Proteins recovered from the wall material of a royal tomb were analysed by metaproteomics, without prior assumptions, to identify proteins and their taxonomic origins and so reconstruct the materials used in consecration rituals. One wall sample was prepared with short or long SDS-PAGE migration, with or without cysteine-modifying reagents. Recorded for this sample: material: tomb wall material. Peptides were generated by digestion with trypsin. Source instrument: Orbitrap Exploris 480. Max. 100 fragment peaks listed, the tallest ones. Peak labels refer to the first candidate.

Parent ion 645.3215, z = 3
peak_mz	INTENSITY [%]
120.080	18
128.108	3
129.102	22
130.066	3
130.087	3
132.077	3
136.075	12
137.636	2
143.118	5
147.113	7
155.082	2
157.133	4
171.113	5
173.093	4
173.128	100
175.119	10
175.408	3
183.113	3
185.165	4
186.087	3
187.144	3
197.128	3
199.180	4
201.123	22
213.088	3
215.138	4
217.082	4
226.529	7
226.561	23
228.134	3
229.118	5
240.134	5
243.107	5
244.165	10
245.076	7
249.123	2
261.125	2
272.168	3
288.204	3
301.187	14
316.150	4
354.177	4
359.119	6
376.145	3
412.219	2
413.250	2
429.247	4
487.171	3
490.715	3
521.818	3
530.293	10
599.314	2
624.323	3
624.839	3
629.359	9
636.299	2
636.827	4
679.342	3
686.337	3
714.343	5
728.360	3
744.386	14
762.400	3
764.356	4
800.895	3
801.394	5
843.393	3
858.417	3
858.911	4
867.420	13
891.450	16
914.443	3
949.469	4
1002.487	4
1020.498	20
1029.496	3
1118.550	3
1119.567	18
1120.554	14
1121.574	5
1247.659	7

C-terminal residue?
K, lysine.

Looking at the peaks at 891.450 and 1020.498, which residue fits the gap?
The two peaks differ by 129.048; this matches glutamate (E), residue mass 129.043.

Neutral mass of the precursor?
Take the m/z, subtract 1.00728, multiply what remains by 3, and you get 1932.943 Da.

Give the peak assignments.
ion	m/z
y1 +K	147.11
y2 +P	244.17
y3 +G	301.19
y4 +Q	429.25
y5 +T	530.29
y6 +V	629.36
y7 +D	744.39
y8 +F	891.45
y9 +E	1020.50
y10 +V	1119.57
y11 +K	1247.66
y15++	867.42
b2 +SL	201.12
b3 +D	316.15
y1-H2O	129.10
y1-NH3	130.09
y4-NH3	412.22
y9-H2O	1002.49
y14-H2O++	800.90
y14-NH3++	801.39
y15-H2O++	858.42
y15-NH3++	858.91
b2-H2O	183.11
a2	173.13
int. GP	155.08
int. QG	186.09
int. DE-CO	217.08
int. LD	229.12
int. NQ	243.11
int. DE	245.08
int. DEN	359.12
imm F	120.08

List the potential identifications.
SLDENQKVEFDVTQGPK
Conf.: very strong

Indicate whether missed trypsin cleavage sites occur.
1, after K7.

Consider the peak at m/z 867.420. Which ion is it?
The ion at m/z 867.420 is y15++, corresponding to the last 15 residues (DENQKVEFDVTQGPK), charge 2+.

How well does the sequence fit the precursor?
We calculate m/z 645.3216, so the error is -0.1 ppm.